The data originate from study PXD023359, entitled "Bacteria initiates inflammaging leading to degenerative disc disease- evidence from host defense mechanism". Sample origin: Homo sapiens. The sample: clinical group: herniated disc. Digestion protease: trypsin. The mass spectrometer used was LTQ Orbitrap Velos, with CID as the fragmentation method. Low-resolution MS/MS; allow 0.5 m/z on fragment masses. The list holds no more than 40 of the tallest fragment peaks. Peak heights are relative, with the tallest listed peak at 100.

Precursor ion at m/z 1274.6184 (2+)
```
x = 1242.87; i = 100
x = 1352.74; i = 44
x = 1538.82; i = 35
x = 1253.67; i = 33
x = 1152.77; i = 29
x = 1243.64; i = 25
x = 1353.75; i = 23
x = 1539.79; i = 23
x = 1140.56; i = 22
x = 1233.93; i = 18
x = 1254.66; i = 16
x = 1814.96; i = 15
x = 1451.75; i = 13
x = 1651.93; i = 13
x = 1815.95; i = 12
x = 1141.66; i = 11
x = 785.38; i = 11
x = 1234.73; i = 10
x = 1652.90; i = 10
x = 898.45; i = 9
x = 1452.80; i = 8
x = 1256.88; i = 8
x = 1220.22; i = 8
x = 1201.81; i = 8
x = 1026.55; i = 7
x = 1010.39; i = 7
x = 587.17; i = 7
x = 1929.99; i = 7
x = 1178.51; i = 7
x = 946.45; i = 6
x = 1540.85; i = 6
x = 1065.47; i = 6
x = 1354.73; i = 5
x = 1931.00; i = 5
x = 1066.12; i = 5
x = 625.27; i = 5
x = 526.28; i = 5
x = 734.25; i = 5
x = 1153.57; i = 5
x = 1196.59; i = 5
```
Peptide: M(ox)PC(pam)AEDYLSVVLNQLC(cam)VLHEK [possible, 60%]; else MP(ox)C(pam)AEDYLSVVLNQLC(cam)VLHEK [unlikely, 10%]
Localization is not certain.
Fragment matches, assuming the first: y4 at 526.28, y5 +V at 625.27, y6 +C(cam) at 785.38, y7 +L at 898.45, y8 +Q at 1026.55, y9 +N at 1140.56, y10 +L at 1253.67, y11 +V at 1352.74, y12 +V at 1451.75, y13 +S at 1538.82, y14 +L at 1651.93, y15 +Y at 1814.96, y16 +D at 1929.99, y18(2+) +AE at 1065.47, y19(2+) +C(pam) at 1152.77, b6 at 734.25, b8 +YL at 1010.39, b10 +SV at 1196.59, b10-H2O at 1178.51, y9 isotope at 1141.66, y10 isotope at 1254.66, y11 isotope at 1353.75, y12 isotope at 1452.80, y13 isotope at 1539.79, y14 isotope at 1652.90, y15 isotope at 1815.95, y16 isotope at 1931.00